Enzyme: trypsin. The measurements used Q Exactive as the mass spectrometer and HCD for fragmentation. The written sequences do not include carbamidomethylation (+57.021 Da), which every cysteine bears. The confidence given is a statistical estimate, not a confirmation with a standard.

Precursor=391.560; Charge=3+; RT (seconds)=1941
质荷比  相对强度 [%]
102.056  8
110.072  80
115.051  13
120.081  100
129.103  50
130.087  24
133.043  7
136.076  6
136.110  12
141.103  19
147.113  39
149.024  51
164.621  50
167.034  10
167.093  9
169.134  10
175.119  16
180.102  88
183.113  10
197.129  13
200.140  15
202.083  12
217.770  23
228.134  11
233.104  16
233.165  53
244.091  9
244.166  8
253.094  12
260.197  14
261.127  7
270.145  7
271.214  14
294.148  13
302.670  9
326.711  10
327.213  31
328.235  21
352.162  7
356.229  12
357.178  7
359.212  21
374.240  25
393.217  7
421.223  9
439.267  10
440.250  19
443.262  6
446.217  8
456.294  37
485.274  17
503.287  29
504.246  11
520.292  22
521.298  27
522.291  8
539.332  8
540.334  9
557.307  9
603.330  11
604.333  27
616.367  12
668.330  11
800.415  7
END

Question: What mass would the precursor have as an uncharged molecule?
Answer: 1171.658 Da [(m/z − 1.00728) × 3].

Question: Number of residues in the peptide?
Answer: Its length is 9 residues.

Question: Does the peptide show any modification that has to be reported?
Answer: Yes, specifically a diglycine remnant of ubiquitin on K1.

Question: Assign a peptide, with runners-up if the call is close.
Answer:
1. K[+114.0429]ISNLENLK (99%)

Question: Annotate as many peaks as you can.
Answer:
147.113  y1
260.197  y2
374.240  y3
503.287  y4
616.367  y5
356.229  b2
443.262  b3
557.307  b4
129.103  y1-H2O
130.087  y1-NH3
485.274  y4-H2O
800.415  y7-NH3
328.235  a2
102.056  imm. E